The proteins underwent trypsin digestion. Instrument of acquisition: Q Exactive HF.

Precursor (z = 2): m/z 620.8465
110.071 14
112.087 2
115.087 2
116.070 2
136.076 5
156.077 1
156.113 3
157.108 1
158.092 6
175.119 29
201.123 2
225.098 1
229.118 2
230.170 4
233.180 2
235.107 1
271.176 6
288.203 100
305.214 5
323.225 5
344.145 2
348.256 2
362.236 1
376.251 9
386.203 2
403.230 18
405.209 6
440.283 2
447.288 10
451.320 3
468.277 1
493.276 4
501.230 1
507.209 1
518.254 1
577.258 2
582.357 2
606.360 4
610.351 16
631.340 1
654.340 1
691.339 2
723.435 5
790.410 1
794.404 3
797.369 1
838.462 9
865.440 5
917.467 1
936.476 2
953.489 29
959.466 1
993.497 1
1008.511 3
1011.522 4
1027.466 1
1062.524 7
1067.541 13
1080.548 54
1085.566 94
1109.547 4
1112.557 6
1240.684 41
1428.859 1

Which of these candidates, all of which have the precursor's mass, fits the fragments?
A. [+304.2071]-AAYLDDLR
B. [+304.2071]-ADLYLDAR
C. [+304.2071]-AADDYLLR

Answer A: [+304.2071]-AAYLDDLR. The b and y ions that match come to 13 for A, 3 for B and 7 for C.

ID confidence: near certain
What each peak is: 175.119 = y(1) | 288.203 = y(2) | 403.230 = y(3) | 518.254 = y(4) | 631.340 = y(5) | 794.404 = y(6) | 865.440 = y(7) | 376.251 = b(1) | 447.288 = b(2) | 610.351 = b(3) | 723.435 = b(4) | 838.462 = b(5) | 953.489 = b(6) | 157.108 = y(1)-H2O | 158.092 = y(1)-NH3 | 271.176 = y(2)-NH3 | 386.203 = y(3)-NH3 | 501.230 = y(4)-NH3 | 348.256 = a(1) | 582.357 = a(3) | 1240.684 = parent | 201.123 = int. LD-CO | 229.118 = int. LD | 235.107 = int. AY | 344.145 = int. LDD | 507.209 = int. YLDD | 112.087 = immonium R-NH3 | 136.076 = immonium Y | 305.214 = cleaved tag